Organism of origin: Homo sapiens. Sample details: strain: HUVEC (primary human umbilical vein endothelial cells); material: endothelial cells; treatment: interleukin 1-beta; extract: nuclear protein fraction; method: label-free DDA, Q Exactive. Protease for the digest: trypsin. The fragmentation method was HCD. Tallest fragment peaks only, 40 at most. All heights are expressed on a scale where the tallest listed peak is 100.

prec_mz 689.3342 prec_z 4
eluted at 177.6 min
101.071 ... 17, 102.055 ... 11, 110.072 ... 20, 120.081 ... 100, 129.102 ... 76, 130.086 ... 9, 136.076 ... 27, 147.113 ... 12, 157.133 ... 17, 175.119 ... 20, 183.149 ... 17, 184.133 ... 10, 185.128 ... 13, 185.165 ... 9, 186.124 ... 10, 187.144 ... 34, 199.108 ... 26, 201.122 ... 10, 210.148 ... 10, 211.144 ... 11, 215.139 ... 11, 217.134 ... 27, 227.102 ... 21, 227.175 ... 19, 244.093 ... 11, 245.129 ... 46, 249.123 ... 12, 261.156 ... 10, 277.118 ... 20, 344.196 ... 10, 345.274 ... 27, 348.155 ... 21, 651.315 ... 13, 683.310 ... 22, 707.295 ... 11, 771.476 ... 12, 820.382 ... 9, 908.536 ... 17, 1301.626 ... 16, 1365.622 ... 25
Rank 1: GVFEAIVDQSPFVPEETM[Oxidation]EEQKTK [60%] or something else [40%]
Precursor neutral mass: 2753.308 Da
Fragment ions: 120.081: imm F | 129.102: a2 | 1365.622: y11 | 683.310: y11 2+ | 348.155: internal-FEA | 101.071: imm Q | 1301.626: y11-CH4SO | 651.315: y11-CH4SO 2+ | 147.113: y1 | 102.055: imm E | 344.196: internal-PFV | 130.086: y1-NH3